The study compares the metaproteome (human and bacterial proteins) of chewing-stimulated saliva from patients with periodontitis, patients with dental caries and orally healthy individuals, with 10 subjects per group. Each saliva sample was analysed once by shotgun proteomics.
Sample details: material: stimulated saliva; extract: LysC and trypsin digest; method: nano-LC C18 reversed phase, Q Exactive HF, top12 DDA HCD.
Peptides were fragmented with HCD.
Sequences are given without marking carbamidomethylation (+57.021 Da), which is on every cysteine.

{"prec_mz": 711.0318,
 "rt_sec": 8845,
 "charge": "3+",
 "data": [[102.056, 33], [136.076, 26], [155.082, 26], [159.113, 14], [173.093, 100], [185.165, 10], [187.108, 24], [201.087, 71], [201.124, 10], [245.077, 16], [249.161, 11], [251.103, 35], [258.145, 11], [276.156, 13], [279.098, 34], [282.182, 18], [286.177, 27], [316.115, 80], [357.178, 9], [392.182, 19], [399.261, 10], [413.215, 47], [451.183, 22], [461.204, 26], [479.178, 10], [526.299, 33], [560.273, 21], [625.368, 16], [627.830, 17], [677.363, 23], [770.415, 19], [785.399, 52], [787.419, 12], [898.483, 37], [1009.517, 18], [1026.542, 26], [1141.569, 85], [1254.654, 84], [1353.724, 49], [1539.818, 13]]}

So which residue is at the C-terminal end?
Lysine [K].

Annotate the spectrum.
{"276.156": "y(2)", "413.215": "y(3)", "526.299": "y(4)", "625.368": "y(5)", "785.399": "y(6)", "898.483": "y(7)", "1026.542": "y(8)", "1141.569": "y(9)", "1254.654": "y(10)", "627.830": "y(10)^2", "1353.724": "y(11)", "677.363": "y(11)^2", "1539.818": "y(13)", "770.415": "y(13)^2", "201.087": "b(2)", "316.115": "b(3)", "479.178": "b(4)", "258.145": "y(2)-H2O", "1009.517": "y(8)-NH3", "173.093": "a(2)", "451.183": "a(4)", "159.113": "int SV-CO", "187.108": "int SV", "201.124": "int LS", "245.077": "int ED", "251.103": "int DY-CO", "279.098": "int DY", "286.177": "int SVV", "357.178": "int LN[Deamidated]Q", "392.182": "int DYL", "399.261": "int LSVV", "102.056": "imm E", "136.076": "imm Y"}

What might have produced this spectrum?
AEDYLSVVLN[Deamidated]QLCVLHEK
P(correct): 0.98
Other candidates: nothing close

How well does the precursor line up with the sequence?
Computed m/z 711.0295, giving +3.2 ppm error.

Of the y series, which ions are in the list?
y2, y3, y4, y5, y6, y7, y8, y9, y10, y11 and y13.